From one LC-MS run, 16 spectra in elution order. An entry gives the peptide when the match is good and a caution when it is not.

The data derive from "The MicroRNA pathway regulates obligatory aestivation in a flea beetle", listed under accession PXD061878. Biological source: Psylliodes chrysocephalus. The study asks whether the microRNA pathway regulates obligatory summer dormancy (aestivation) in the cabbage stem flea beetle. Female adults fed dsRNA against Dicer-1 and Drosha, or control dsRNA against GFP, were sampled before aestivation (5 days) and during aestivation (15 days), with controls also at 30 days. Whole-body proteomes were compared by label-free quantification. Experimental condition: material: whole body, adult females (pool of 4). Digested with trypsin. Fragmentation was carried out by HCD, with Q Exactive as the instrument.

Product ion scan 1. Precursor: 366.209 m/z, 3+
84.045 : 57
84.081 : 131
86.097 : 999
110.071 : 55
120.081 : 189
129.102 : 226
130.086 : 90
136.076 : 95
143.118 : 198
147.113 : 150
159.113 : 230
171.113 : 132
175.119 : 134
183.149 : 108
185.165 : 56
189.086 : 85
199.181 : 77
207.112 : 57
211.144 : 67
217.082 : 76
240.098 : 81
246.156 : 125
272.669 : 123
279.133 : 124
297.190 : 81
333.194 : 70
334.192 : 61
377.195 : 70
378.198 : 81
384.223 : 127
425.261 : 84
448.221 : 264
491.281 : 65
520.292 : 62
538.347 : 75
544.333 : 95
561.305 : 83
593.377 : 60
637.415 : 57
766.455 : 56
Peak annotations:
mz,ion
175.119,y1+ +R
425.261,y3+ +HL
538.347,y4+ +I
637.415,y5+ +V
766.455,y6+ +E
84.045,imm(E-H2O)
86.097,imm(L/I)
110.071,imm(H)
Suggested sequence: LSEEVIHLR isolated at M+1
Chance of being right: 0.85
Could also be: none
Share of listed intensity explained: 30%
Protein match: Uncharacterized protein (PSYICH_LOCUS11264, A0A9P0D387)
Stretches of unproven order: L1-E3, H7-L8

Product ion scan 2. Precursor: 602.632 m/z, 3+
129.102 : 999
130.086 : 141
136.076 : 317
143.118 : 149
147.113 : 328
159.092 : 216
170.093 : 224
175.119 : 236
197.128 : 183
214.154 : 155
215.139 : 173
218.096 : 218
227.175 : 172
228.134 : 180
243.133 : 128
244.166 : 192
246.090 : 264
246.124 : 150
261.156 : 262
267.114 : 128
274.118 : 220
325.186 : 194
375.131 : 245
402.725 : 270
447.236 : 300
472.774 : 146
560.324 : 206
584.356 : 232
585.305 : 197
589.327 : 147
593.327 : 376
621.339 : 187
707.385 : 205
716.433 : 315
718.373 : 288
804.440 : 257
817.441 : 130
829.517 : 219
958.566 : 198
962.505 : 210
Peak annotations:
mz,ion
147.113,y1+ +K
261.156,y2+ +N
447.236,y3+ +W
560.324,y4+ +I
707.385,y5+ +F
804.440,y6+ +P
402.725,y6++
129.102,y1-H2O+
130.086,y1-NH3+
159.092,imm(W)
Suggested sequence: IKPDEESDSPFIWNK isolated at M+1
Chance of being right: 0.90
Could also be: none
Share of listed intensity explained: 34%
Protein match: ethanolamine kinase (PSYICH_LOCUS14559, A0A9P0DC70)
Stretches of unproven order: I1-S9

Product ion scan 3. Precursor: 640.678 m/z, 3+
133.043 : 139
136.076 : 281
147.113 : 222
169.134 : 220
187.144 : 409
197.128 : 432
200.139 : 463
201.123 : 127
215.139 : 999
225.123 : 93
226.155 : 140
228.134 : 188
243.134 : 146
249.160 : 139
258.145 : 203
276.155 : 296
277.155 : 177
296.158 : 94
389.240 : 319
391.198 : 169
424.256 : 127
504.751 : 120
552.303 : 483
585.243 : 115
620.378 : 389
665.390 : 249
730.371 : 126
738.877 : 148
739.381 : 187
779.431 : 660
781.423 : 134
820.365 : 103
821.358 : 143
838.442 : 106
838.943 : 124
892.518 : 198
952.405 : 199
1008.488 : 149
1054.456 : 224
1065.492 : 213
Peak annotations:
mz,ion
147.113,y1+ +K
276.155,y2+ +E
389.240,y3+ +L
552.303,y4+ +Y
665.390,y5+ +I
779.431,y6+ +N
892.518,y7+ +L
738.877,y12++
838.442,y14++ +AK
243.134,b2+ +EI
258.145,y2-H2O+
730.371,y12-NH3++
225.123,b2-H2O+
296.158,b3-H2O+
424.256,b4-H2O+
620.378,b6-H2O+
391.198,b7-NH3++
1008.488,b9-H2O+
504.751,b9-H2O++
215.139,a2+
169.134,PV-CO internal
197.128,PV internal
200.139,AK internal
226.155,KP internal
228.134,NL internal
249.160,IY-CO internal
277.155,IY internal
585.243,PVC(cam)NN internal
133.043,imm(C(cam))
136.076,imm(Y)
739.381,y12++ isotope
838.943,y14++ isotope
Suggested sequence: EIAKPVC(cam)NNLNIYLEK isolated at M+2
Chance of being right: 0.99
Could also be: none
Share of listed intensity explained: 84%
Protein match: Seminal fluid protein (PSYICH_LOCUS14423, A0A9P0D7P9)
Stretches of unproven order: E1-I2, A3-K4, P5-N9

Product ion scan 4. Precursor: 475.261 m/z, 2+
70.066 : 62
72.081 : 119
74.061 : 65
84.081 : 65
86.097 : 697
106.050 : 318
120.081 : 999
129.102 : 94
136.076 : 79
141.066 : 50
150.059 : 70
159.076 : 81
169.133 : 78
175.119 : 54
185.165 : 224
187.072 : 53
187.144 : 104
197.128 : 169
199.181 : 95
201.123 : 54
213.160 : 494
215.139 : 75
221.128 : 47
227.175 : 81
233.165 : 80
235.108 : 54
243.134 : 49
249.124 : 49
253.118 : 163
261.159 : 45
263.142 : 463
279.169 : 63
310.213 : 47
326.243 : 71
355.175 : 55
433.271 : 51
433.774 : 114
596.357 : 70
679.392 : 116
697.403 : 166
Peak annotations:
mz,ion
106.050,y1+ +S
253.118,y2+ +F
596.357,b5+
697.403,b6+ +T
235.108,y2-H2O+
679.392,b6-H2O+
187.144,LT-CO internal
197.128,LT-H2O internal
215.139,LT internal
221.128,TF-CO internal
249.124,TF internal
355.175,PWA internal
70.066,imm(P)
74.061,imm(T)
84.081,imm(K-NH3)
86.097,imm(L/I)
120.081,imm(F)
Suggested sequence: KPWALTFS
Chance of being right: 0.60
Could also be: none

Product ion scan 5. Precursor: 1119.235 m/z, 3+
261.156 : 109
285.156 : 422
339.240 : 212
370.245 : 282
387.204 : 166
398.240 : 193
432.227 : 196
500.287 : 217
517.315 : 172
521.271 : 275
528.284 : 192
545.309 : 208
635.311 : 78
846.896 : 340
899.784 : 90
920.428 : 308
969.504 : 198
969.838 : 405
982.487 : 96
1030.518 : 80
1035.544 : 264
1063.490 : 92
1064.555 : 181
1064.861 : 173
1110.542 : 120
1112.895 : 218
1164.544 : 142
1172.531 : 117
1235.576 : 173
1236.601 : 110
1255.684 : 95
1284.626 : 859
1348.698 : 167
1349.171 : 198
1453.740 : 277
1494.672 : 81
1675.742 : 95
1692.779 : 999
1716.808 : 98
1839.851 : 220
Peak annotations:
mz,ion
1284.626,y23++
1348.698,y24++ +K
1453.740,y26++ +PI
1035.544,y28+++ +PT
1064.555,y29+++ +S
387.204,y6-NH3++
1112.895,parent-H2O+++
Suggested sequence: YSPTPIKPGAYSPRPSEIAFNYAGQPIYNR isolated at M+1
Chance of being right: 0.55
Could also be: ILVNESGNHALMITTVSRNDSGVVTC(cam)VARNK (0.05)
More than one peptide fits the precursor and some of the fragments.

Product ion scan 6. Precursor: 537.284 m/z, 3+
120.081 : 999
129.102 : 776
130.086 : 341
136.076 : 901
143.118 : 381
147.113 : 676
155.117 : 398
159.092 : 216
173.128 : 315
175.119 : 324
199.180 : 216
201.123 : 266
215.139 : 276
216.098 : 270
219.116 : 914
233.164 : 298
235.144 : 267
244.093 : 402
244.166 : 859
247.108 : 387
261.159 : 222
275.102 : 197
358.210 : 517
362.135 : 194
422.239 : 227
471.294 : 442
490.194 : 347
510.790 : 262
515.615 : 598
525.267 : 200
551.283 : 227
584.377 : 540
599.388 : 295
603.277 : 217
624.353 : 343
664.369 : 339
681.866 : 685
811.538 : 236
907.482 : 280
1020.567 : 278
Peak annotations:
mz,ion
147.113,y1+ +K
422.239,y4+ +AGF
551.283,y5+ +E
664.369,y6+ +L
907.482,y8+ +DK
1020.567,y9+ +L
510.790,y9++
624.353,y12++ +GAV
681.866,y13++ +D
247.108,b2+ +M(ox)V
362.135,b3+ +D
490.194,b5+ +GA
129.102,y1-H2O+
130.086,y1-NH3+
525.267,b6-CH4SO+
219.116,a2+
515.615,parent-CH4SO+++
244.093,DGA internal
120.081,imm(F)
Suggested sequence: M(ox)VDGAVLDKLEAGFK isolated at M+1
Chance of being right: 0.99
Could also be: none
Share of listed intensity explained: 53%
Protein match: arginine kinase (PSYICH_LOCUS4145, A0A9P0CNS8)
Stretches of unproven order: M1-V2, G4-A5, D8-K9, A12-F14

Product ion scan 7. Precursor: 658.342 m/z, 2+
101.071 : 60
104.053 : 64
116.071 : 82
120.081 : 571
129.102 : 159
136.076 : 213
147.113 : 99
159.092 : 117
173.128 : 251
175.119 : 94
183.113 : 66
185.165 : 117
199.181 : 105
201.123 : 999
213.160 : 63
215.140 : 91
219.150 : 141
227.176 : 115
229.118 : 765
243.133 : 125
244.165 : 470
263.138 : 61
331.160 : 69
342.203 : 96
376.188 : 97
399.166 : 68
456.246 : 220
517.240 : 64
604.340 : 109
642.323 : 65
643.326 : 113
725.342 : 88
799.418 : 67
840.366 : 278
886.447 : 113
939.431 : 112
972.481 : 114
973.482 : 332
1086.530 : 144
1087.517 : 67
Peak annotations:
mz,ion
147.113,y1+ +K
244.165,y2+ +P
456.246,y4+ +PD
642.323,y5+ +W
972.481,y9+
229.118,b2+ +DL
342.203,b3+ +I
129.102,y1-H2O+
201.123,a2+
199.181,LI-CO internal
227.176,LI internal
331.160,SSGV internal
399.166,WPD internal
159.092,imm(W)
643.326,y5+ isotope
973.482,y9+ isotope
Suggested sequence: DLISSGVWPDPK isolated at M+2
Chance of being right: 0.99
Could also be: none
Share of listed intensity explained: 55%
Protein match: NAD(+) kinase (PSYICH_LOCUS14739, A0A9P0DDV8)
Stretches of unproven order: D1-L2, S4-V7, P9-D10

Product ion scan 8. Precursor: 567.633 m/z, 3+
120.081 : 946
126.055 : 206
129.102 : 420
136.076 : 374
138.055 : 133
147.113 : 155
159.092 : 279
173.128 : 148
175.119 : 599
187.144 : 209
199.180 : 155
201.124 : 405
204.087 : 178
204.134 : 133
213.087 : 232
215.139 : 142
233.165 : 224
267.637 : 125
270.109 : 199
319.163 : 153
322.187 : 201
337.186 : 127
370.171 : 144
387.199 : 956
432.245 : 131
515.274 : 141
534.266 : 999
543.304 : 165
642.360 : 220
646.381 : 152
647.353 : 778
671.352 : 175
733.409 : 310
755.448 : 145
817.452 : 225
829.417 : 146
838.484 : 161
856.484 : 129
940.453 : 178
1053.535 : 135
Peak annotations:
mz,ion
175.119,y1+ +R
387.199,y3+ +PD
534.266,y4+ +F
267.637,y4++
647.353,y5+ +L
817.452,y7+ +GL
515.274,y9++ +PD
671.352,b5+
940.453,b8+ +PDG
1053.535,b9+ +L
370.171,y3-NH3+
213.087,PD internal
270.109,PDG internal
120.081,imm(F)
159.092,imm(W)
Suggested sequence: DKWLQPDGLLFPDR isolated at M+1
Chance of being right: 0.98
Could also be: none
Share of listed intensity explained: 55%
Protein match: type I protein arginine methyltransferase (PSYICH_LOCUS11237, A0A9P0D1L1)
Stretches of unproven order: D1-Q5, P6-D7, P12-D13

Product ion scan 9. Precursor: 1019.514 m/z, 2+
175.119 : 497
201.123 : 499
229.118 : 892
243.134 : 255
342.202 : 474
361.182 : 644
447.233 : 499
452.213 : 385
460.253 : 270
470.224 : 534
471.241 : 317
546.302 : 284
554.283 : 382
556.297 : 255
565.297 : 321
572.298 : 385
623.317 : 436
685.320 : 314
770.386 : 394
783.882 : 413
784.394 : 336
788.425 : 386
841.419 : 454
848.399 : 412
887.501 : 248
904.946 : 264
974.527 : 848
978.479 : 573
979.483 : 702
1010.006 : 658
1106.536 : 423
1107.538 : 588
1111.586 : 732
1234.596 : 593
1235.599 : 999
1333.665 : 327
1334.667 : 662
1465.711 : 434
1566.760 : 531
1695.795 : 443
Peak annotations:
mz,ion
175.119,y1+ +R
361.182,y3+ +GE
460.253,y4+ +V
623.317,y5+ +Y
770.386,y6+ +F
841.419,y7+ +A
978.479,y8+ +H
1106.536,y9+ +Q
1235.599,y10+ +Q(deam)
1334.667,y11+ +V
1465.711,y12+ +M
1566.760,y13+ +T
783.882,y13++
1695.795,y14+ +E
848.399,y14++
904.946,y15++ +I
229.118,b2+ +DL
342.202,b3+ +I
471.241,b4+ +E
572.298,b5+ +T
554.283,b5-H2O+
685.320,b6-H2O+
784.394,b7-H2O+
201.123,a2+
1010.006,parent-H2O++
243.134,IE internal
979.483,y8+ isotope
1107.538,y9+ isotope
Suggested sequence: DLIETMVQ(deam)QHAFYVGER isolated at M+1
Chance of being right: 0.75
Could also be: DLIETMVQQ(deam)HAFYVGER isolated at M+1 (0.15)
Protein match: Uncharacterized protein (PSYICH_LOCUS14928, A0A9P0GMS7)

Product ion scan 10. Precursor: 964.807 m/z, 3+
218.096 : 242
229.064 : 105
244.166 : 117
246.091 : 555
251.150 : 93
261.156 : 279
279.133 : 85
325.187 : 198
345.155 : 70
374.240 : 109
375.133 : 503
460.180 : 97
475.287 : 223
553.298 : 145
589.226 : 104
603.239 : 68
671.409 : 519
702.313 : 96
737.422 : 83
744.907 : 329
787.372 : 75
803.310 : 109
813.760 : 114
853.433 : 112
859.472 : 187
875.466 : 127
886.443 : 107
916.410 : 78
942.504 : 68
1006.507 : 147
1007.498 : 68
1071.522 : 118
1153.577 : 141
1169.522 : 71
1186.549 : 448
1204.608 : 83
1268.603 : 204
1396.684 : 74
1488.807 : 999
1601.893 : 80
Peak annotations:
mz,ion
244.166,y2+ +PK
737.422,y6+
1488.807,y13+
744.907,y13++
1601.893,y14+ +I
246.091,b2+ +NM
375.133,b3+ +E
603.239,b5+ +ID
702.313,b6+ +V
229.064,b2-NH3+
218.096,a2+
345.155,SWA internal
460.180,DSWA internal
Suggested sequence: NMEIDVEDSWAIPAQELNVTTYKPK isolated at M+1
Chance of being right: 0.90
Could also be: none
Share of listed intensity explained: 45%
Protein match: Small ribosomal subunit protein uS10 domain-containing protein (PSYICH_LOCUS412, A0A9P0G5E6)
Stretches of unproven order: N1-M2, I4-D5, E7-A11, P13-V19, T20-K23, P24-K25

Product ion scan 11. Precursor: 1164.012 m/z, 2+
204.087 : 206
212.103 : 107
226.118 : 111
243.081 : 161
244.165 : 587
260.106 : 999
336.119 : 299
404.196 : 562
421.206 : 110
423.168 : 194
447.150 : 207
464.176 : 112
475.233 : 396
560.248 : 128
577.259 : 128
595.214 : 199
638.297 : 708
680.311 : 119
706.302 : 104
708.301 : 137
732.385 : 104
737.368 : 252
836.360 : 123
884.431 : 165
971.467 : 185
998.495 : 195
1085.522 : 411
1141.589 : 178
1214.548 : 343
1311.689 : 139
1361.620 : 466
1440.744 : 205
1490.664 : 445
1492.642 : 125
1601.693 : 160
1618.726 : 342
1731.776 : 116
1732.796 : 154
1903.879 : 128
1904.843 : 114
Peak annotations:
mz,ion
244.165,y2+ +PK
404.196,y3+ +C(cam)
475.233,y4+ +A
638.297,y5+ +Y
737.368,y6+ +V
884.431,y7+ +F
971.467,y8+ +S
1214.548,y10+ +EN
1361.620,y11+ +F
1490.664,y12+ +E
1618.726,y13+ +Q
260.106,b2+ +MQ
423.168,b3+ +Y
595.214,b5+ +GD
708.301,b6+ +L
836.360,b7+ +Q
1601.693,y13-NH3+
243.081,b2-NH3+
680.311,a6+
336.119,YGD internal
464.176,QYGD internal
Suggested sequence: MQYGDLQEFENSFVYAC(cam)PK isolated at M+1
Chance of being right: 0.99
Could also be: none
Share of listed intensity explained: 70%
Protein match: Eukaryotic translation initiation factor 3 subunit L (PSYICH_LOCUS8892, A0A9P0CTX8)
Stretches of unproven order: M1-Q2, G4-D5, E10-N11, P18-K19

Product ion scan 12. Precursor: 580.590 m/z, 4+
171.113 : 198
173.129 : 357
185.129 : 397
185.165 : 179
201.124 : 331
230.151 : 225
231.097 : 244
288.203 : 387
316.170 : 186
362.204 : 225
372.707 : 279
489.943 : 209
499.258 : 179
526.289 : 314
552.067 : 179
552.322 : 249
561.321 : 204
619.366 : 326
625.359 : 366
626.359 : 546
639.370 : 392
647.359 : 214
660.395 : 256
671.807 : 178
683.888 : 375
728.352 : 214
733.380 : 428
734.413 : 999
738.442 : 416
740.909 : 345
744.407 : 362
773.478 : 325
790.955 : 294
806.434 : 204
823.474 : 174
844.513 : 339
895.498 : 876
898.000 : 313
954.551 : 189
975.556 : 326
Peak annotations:
mz,ion
362.204,y3+ +SQK
499.258,y4+ +H
895.498,y8+
619.366,y11++ +LTK
683.888,y12++ +E
734.413,y13++ +T
489.943,y13+++
790.955,y14++ +L
898.000,y16++ +DV
954.551,y17++ +I
552.067,y20++++ +PTV
639.370,b6+
738.442,b7+ +V
526.289,PTVID internal
625.359,PTVIDV internal
552.322,y20++++ isotope
626.359,PTVIDV internal isotope
Suggested sequence: IPTVIDVLTELTKPSVLHSQK isolated at M+1
Chance of being right: 0.99
Could also be: none
Share of listed intensity explained: 50%
Protein match: ABC1 atypical kinase-like domain-containing protein (PSYICH_LOCUS13315, A0A9P0D2R0)
Stretches of unproven order: P2-V4, L11-K13, P14-L17, S19-K21

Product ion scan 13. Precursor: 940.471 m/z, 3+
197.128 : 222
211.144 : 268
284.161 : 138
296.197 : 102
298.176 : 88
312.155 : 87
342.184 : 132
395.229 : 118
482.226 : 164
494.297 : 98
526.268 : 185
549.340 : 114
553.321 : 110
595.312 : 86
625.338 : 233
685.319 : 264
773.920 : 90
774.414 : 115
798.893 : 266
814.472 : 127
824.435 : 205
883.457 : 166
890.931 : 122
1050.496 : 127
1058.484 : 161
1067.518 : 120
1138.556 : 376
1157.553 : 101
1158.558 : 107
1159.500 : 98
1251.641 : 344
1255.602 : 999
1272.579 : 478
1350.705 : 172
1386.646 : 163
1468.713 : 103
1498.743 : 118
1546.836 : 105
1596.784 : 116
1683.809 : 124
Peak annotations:
mz,ion
553.321,y4+
824.435,y7+ +GVD
1067.518,y9+ +QD
1138.556,y10+ +A
1251.641,y11+ +I
1350.705,y12+ +V
1546.836,y14+ +PV
773.920,y14++
211.144,b2+ +IP
1058.484,b9+
1157.553,b10+ +V
1272.579,b11+ +D
1468.713,b13+ +PV
1050.496,y9-NH3+
296.197,PVV internal
312.155,VDP internal
1158.558,b10+ isotope
Suggested sequence: IPFYGSYTEVDPVVIAQDGVDMFKK isolated at M+1
Chance of being right: 0.90
Could also be: none
Share of listed intensity explained: 42%
Protein match: Signal recognition particle 54 kDa protein (PSYICH_LOCUS643, A0A9P0G3W6)
Stretches of unproven order: I1-P2, F3-E9, P12-V13, Q17-D18, G19-D21, M22-K25

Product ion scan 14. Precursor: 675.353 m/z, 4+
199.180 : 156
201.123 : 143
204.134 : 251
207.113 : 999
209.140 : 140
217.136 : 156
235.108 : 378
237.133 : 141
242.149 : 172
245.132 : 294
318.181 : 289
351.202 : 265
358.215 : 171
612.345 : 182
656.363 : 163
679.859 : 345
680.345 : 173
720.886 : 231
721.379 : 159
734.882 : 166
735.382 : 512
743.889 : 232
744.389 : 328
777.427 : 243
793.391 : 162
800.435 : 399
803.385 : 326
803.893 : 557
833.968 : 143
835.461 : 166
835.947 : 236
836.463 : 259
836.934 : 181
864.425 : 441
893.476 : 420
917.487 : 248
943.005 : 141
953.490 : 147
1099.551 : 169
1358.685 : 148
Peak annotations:
mz,ion
204.134,y2+ +GK
351.202,y3+ +F
835.461,y7+
679.859,y11++
743.889,y12++ +Q
800.435,y13++ +L
835.947,y14++ +A
917.487,y15++ +Y
235.108,b2+ +SF
793.391,b7+
864.425,b8+ +A
734.882,y12-H2O++
735.382,y12-NH3++
207.113,a2+
242.149,LQ internal
318.181,IFG internal
744.389,y12++ isotope
836.463,y7+ isotope
Suggested sequence: SFMDKALAYALQYNFVKDQIFGK isolated at M+1
Chance of being right: 0.90
Could also be: none
Share of listed intensity explained: 56%
Protein match: Trifunctional enzyme subunit alpha, mitochondrial (PSYICH_LOCUS4018, A0A9P0CMP8)
Stretches of unproven order: S1-F2, M3-L7, Y13-V16, K17-I20, G22-K23

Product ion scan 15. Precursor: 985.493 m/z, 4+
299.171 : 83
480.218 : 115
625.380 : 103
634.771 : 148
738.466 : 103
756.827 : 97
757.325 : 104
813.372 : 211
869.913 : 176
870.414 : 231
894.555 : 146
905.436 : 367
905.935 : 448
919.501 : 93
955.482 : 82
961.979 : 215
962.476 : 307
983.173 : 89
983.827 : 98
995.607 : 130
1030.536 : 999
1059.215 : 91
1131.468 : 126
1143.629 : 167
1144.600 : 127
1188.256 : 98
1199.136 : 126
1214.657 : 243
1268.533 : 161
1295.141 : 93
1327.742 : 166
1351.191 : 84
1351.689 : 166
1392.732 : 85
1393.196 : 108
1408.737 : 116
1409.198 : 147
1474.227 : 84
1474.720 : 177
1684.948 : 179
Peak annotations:
mz,ion
625.380,y5+
738.466,y6+ +I
894.555,y8+ +GV
995.607,y9+ +T
919.501,y16++
1199.136,y21++
1392.732,y24++ +NC(cam)I
1474.227,y25++ +Y
983.173,y25+++
1408.737,y12-NH3+
1474.720,y25++ isotope
Suggested sequence: GDAYTALANIYNC(cam)ISSQEKPITTDEWTGVIHTVLR isolated at M+2
Chance of being right: 0.50
Could also be: GDAYTALANIYN(deam)C(cam)ISSQEKPITTDEWTGVIHTVLR isolated at M+1 (0.05)
The 1 Da shift has two readings: isotope or deamidation.

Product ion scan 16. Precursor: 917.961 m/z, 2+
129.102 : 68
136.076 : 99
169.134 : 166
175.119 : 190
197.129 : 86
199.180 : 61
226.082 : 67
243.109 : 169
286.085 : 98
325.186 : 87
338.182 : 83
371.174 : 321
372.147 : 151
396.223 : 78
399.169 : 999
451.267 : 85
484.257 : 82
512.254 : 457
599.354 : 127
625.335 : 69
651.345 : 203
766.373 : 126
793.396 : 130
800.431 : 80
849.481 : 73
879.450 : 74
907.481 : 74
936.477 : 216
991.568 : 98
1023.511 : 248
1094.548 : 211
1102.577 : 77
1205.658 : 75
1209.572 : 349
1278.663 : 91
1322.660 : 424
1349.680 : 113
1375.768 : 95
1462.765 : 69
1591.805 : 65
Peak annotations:
mz,ion
175.119,y1+ +R
793.396,y6+
243.109,b2+ +NQ
372.147,b3+ +E
226.082,b2-NH3+
1023.511,b9-NH3+
Suggested sequence: NQELAEELLGWFLDR isolated at M+2
Chance of being right: 0.50
Could also be: none